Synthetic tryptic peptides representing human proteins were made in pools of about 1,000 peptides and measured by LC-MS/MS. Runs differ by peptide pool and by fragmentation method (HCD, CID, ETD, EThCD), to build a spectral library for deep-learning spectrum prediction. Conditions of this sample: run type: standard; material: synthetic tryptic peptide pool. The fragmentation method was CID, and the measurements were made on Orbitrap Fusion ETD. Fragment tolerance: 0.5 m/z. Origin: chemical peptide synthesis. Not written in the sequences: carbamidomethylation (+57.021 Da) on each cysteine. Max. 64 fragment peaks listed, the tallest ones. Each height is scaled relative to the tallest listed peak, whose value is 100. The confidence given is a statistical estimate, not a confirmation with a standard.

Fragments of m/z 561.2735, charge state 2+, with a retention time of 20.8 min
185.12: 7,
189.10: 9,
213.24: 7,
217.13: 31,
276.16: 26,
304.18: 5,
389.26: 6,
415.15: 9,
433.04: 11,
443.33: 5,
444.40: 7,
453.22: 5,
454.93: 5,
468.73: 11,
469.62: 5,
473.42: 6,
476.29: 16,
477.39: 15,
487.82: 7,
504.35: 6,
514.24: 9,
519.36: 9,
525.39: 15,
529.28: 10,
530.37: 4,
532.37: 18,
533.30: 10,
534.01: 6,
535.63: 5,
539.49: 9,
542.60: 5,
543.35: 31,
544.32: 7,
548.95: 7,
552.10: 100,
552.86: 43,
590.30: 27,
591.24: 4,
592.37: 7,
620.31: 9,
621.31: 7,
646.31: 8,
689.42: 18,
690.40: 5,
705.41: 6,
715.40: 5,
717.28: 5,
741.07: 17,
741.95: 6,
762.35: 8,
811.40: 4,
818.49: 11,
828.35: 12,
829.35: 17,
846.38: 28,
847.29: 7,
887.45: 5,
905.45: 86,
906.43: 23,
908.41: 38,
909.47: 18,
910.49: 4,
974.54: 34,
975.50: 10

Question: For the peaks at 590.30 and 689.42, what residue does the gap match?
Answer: That is a gap of 99.12, so it matches valine (V) (residue mass 99.07).

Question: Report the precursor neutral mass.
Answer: 1120.532 Da = 2 × (m/z − 1.00728).

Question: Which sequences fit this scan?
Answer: SESEVNSLKE
Assignment confidence: 99%

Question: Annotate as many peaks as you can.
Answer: 389.26 (y3), 476.29 (y4), 590.30 (y5), 689.42 (y6), 818.49 (y7), 905.45 (y8), 453.22 (y8++), 217.13 (b2), 304.18 (b3), 433.04 (b4), 532.37 (b5), 646.31 (b6), 846.38 (b8), 974.54 (b9), 887.45 (y8-H2O), 415.15 (b4-H2O), 514.24 (b5-H2O), 715.40 (b7-H2O), 828.35 (b8-H2O), 829.35 (b8-NH3), 189.10 (a2), 705.41 (a7), 276.16 (y2 or a3), 552.10 (p-H2O++), 591.24 (y5 13C), 690.40 (y6 13C), 847.29 (b8 13C), 906.43 (y8 13C), 975.50 (b9 13C)